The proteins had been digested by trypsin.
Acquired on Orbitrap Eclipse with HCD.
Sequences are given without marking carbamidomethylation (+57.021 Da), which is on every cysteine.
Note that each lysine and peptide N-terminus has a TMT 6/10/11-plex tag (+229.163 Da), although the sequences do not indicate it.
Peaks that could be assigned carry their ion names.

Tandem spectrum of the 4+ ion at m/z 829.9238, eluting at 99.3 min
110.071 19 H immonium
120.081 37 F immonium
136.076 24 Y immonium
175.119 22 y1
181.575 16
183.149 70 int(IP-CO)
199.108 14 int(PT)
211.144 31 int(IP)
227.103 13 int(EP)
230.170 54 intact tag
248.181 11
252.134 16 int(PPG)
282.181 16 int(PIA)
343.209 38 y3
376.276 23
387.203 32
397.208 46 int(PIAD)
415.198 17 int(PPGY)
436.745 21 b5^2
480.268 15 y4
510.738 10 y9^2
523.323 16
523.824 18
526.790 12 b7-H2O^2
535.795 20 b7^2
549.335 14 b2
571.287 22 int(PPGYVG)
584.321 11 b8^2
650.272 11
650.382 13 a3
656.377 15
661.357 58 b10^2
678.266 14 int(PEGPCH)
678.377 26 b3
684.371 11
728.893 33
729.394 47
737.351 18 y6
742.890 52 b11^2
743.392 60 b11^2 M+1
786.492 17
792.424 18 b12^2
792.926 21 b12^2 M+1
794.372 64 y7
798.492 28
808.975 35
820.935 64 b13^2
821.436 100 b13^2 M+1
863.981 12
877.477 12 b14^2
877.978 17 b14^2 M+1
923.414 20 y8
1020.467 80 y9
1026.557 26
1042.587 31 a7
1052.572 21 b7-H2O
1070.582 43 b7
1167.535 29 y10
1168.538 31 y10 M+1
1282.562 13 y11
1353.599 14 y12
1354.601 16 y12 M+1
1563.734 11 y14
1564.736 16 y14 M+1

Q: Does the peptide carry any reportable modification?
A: No, none.

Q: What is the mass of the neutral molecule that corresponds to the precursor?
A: 3315.666 Da, i.e. (m/z − 1.00728) × 4.

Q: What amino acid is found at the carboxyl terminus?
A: R, arginine.

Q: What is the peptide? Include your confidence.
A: YREPPPTPPGYVGIPIADFPEGPCHPAR [0.99]